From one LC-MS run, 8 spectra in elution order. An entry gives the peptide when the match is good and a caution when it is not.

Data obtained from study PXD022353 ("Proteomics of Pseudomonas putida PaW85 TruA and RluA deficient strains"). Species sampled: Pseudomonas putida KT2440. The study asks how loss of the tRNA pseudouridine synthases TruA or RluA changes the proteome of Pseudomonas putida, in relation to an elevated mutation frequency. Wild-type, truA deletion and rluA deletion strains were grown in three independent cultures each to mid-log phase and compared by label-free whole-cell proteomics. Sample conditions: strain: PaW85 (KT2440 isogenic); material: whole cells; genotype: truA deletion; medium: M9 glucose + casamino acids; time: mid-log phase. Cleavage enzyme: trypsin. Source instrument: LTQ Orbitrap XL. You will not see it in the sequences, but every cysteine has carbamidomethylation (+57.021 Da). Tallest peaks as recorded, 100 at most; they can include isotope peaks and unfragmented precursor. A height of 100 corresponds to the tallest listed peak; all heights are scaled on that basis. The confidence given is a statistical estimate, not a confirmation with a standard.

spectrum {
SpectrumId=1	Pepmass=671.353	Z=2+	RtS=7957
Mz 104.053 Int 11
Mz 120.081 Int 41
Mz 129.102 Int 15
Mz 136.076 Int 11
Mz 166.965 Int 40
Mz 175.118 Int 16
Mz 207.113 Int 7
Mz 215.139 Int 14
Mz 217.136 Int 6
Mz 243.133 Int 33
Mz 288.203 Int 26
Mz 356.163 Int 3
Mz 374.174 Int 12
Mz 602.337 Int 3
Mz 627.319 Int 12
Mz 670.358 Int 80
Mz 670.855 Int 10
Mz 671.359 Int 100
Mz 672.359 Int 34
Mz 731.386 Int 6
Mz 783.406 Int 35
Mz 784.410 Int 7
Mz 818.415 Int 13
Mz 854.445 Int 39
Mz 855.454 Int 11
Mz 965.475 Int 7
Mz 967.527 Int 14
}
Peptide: ELMLAGVSHDLR via the M+1 peak
Assignment confidence: 99%
Molecular formula: C57H97N17O18S
Labelled peaks:
175.118: y1
288.203: y2
627.319: y5
783.406: y7
854.445: y8
967.527: y9
243.133: b2
374.174: b3
356.163: b3-H2O
215.139: a2
670.855: precursor^2
104.053: immonium M
671.359: precursor^2 13C
784.410: y7 13C
855.454: y8 13C

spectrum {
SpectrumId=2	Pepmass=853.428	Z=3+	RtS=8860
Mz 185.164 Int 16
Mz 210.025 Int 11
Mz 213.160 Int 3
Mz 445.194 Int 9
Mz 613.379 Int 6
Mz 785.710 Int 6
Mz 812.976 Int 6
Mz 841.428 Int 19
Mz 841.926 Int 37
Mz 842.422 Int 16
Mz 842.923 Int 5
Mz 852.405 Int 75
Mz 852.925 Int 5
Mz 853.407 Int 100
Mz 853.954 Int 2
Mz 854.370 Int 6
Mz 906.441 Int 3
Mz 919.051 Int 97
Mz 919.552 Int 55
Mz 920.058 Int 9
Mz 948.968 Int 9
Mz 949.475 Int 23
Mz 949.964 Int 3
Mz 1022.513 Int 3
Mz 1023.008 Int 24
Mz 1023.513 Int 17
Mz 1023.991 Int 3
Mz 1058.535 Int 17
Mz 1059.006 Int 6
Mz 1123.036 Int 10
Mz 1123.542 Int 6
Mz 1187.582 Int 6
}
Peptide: AIQEAFSEPGELDIDRVNAQQAR via the M+1 peak
Assignment confidence: 60%
Labelled peaks:
841.428: y15^2
949.475: y17^2
1023.008: y18^2
1058.535: y19^2
1123.036: y20^2
841.926: y15^2 13C
842.422: y15^2 13C2
842.923: y15^2 13C3
1023.513: y18^2 13C
1123.542: y20^2 13C

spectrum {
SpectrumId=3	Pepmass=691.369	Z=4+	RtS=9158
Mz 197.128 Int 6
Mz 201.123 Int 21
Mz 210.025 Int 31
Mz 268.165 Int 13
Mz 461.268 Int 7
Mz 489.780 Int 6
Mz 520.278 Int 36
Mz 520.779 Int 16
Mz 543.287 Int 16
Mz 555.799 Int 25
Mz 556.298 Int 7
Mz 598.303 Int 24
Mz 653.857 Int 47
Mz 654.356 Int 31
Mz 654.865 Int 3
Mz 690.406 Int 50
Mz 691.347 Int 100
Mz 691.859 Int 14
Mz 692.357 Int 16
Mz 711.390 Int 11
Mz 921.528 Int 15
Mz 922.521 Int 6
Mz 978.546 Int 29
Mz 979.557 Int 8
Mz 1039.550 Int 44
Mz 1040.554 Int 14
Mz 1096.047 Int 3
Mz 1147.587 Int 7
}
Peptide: AVASLKPGLQESEETELGPLISAQHR via the M+2 peak
Assignment confidence: 60%
Labelled peaks:
598.303: y5
711.390: y6
921.528: y8
461.268: y8^2
978.546: y9
489.780: y9^2
1096.047: y20^2
268.165: internal PGL
979.557: y9 13C

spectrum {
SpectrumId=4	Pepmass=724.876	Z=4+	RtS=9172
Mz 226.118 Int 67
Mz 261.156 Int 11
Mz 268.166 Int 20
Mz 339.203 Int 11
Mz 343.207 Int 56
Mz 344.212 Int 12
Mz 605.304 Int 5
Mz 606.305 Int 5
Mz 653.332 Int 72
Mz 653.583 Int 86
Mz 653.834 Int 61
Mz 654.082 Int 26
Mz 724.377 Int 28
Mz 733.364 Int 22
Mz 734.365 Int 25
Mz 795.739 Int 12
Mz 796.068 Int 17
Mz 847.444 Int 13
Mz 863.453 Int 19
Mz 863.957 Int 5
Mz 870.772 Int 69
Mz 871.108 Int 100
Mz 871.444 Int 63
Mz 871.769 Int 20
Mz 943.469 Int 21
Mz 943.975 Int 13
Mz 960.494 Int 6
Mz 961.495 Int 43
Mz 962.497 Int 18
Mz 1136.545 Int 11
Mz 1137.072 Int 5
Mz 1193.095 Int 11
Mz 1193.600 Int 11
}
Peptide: VSVPQLSEGLCGASRPGHFEGVATVVNK via the M+1 peak
Assignment confidence: 60%
Labelled peaks:
261.156: y2
863.453: y17^2
943.469: y18^2
1136.545: y22^2
1193.095: y23^2
795.739: y23^3
870.772: y25^3
653.332: y25^4
268.166: b3-H2O
339.203: internal PQL
653.583: y25^4 13C
653.834: y25^4 13C2
654.082: y25^4 13C3
796.068: y23^3 13C
863.957: y17^2 13C
871.108: y25^3 13C
871.444: y25^3 13C2
943.975: y18^2 13C
1193.600: y23^2 13C

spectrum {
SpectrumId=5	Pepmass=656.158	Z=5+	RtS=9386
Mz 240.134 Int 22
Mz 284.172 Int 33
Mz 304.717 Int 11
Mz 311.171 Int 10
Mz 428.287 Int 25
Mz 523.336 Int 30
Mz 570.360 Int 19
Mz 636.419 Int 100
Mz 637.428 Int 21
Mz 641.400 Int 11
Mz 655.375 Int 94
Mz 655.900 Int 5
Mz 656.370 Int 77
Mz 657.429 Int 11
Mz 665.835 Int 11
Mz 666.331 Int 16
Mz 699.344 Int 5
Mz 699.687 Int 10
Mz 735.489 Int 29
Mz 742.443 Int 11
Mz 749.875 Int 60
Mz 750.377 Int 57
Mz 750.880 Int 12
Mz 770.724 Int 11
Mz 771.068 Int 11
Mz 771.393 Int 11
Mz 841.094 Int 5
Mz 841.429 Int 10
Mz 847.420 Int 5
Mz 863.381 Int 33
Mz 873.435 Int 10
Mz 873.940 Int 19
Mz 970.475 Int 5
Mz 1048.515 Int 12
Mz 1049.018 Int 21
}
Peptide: LGRPVLVGTATIETSEHMSNLLKKEGIDHK via the M+3 peak
Assignment confidence: 35%
Competing matches: LGRPVLVGTATIETSEHMSN(+0.98)LLKKEGIDHK via the M+2 peak (25%)
The 1 Da shift has two readings: isotope or deamidation.
Labelled peaks (best match):
284.172: y2
1048.515: y18^2
699.344: y18^3
770.724: y20^3
523.336: b5
636.419: b6
735.489: b7
637.428: b6 13C
1049.018: y18^2 13C

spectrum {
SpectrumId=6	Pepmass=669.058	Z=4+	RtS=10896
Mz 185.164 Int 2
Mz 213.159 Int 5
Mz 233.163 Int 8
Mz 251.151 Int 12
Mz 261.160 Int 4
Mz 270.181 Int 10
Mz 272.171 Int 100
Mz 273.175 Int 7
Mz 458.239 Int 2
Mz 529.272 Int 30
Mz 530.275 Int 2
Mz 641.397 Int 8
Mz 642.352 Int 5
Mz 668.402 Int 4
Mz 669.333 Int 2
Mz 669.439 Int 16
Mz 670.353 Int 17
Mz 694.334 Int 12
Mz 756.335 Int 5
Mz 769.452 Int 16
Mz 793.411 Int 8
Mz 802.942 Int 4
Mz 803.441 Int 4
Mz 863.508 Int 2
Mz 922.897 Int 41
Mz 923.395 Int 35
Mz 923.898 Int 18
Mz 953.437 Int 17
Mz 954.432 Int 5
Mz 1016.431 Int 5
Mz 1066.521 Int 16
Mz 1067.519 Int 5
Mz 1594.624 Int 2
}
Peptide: LHAEDCTQAEREAFADWLAADPR via the M+1 peak
Assignment confidence: 90%
Molecular formula: C114H170N34O39S
Labelled peaks:
272.171: y2
458.239: y4
529.272: y5
642.352: y6
251.151: b2
756.335: b13^2
922.897: b16^2
273.175: y2 13C
530.275: y5 13C
923.395: b16^2 13C
923.898: b16^2 13C2

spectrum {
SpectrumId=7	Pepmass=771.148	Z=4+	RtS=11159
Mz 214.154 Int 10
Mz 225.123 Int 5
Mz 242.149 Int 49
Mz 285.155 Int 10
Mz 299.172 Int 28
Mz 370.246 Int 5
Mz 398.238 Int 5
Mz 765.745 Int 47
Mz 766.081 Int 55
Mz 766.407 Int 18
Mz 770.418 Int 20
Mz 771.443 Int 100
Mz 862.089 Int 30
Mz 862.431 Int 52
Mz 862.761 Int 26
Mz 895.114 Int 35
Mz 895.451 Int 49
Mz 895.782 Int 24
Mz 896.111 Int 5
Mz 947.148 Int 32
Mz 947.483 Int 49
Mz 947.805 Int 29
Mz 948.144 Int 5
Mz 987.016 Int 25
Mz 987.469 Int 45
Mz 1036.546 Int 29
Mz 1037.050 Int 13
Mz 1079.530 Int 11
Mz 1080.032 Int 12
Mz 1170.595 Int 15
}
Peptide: LQGVVGQLQGAAHALAQSAGHVGDNAGAAQQR via the M+1 peak
Assignment confidence: 55%
Labelled peaks:
987.469: y10
1079.530: y23^2
862.089: y27^3
895.114: y28^3
947.148: y30^3
242.149: b2
299.172: b3
398.238: b4
225.123: b2-NH3
214.154: a2
370.246: a4
285.155: internal QGV
862.431: y27^3 13C
862.761: y27^3 13C2
895.451: y28^3 13C
895.782: y28^3 13C2
896.111: y28^3 13C3
947.483: y30^3 13C
1080.032: y23^2 13C

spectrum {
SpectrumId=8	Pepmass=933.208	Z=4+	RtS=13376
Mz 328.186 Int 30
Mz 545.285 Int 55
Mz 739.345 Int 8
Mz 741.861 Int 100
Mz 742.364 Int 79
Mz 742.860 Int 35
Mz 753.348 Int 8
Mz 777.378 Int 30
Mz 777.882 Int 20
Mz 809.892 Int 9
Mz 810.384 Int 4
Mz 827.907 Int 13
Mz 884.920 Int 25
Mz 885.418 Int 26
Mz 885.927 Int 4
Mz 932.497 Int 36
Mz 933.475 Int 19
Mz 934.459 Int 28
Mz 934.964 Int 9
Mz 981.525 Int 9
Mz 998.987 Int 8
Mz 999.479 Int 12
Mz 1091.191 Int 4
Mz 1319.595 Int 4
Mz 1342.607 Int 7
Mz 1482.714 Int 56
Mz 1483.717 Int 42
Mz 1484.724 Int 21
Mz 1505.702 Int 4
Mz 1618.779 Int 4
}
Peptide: LDVMQDEQGRFWLLEVNTAPGMTDHSLVPMAAR via the M+2 peak
Assignment confidence: 90%
Molecular formula: C162H255N45O50S3
Labelled peaks:
545.285: y5
981.525: y9
1482.714: y14
741.861: y14^2
777.378: y15^2
827.907: y16^2
884.920: y17^2
998.987: y19^2
328.186: b3
1319.595: b11
1505.702: b12
753.348: b12^2
1618.779: b13
809.892: b13^2
742.364: y14^2 13C
742.860: y14^2 13C2
777.882: y15^2 13C
885.418: y17^2 13C
885.927: y17^2 13C2
1483.717: y14 13C
1484.724: y14 13C2